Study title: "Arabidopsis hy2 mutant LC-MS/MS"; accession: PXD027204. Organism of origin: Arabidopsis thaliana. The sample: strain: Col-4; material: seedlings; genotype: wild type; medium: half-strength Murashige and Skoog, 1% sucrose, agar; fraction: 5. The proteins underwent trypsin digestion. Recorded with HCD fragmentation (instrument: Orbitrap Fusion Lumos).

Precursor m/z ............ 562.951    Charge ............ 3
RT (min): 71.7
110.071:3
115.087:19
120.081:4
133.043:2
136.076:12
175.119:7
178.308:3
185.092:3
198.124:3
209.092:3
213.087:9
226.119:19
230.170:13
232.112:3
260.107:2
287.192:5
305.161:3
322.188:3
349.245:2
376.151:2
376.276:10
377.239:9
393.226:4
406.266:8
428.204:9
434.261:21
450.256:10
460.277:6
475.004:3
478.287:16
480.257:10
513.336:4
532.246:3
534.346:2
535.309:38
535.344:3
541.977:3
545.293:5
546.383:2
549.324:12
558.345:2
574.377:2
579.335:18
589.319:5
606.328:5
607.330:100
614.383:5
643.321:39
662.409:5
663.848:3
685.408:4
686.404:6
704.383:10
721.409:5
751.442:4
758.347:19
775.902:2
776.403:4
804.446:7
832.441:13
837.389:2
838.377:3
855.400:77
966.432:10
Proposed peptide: (+229.16)-FTEPQPDYSAFR (confidence 0.99)
Order not fixed by the main ion series: none
Explained peaks: 120.081 is Imm-F | 136.076 is Imm-Y | 175.119 is y1 | 185.092 is int. PD-28 | 198.124 is int. PQ-28 | 213.087 is int. PD | 226.119 is int. PQ | 230.170 is intact tag | 305.161 is y2-17 | 322.188 is y2 | 349.245 is a1 | 376.151 is int. PDY | 377.239 is b1 | 393.226 is y3 | 428.204 is y7^2+ | 460.277 is b2-18 | 478.287 is b2 | 480.257 is y4 | 532.246 is y9-17^2+ | 579.335 is a3 | 589.319 is b3-18 | 607.330 is b3 | 643.321 is y5 | 704.383 is b4 | 758.347 is y6 | 804.446 is a5 | 832.441 is b5 | 837.389 is y7-18 | 838.377 is y7-17 | 855.400 is y7 | 966.432 is y8-17
Further peaks fit a co-eluting peptide: (+229.16)-GYVLTC(+57.02)VAYPQSDC(+57.02)VIHTHK(+229.16) [z=5] - 376.276 is y1 | 450.256 is b2 | 513.336 is y2 | 549.324 is b3 | 614.383 is y3 | 662.409 is b4 | 751.442 is y4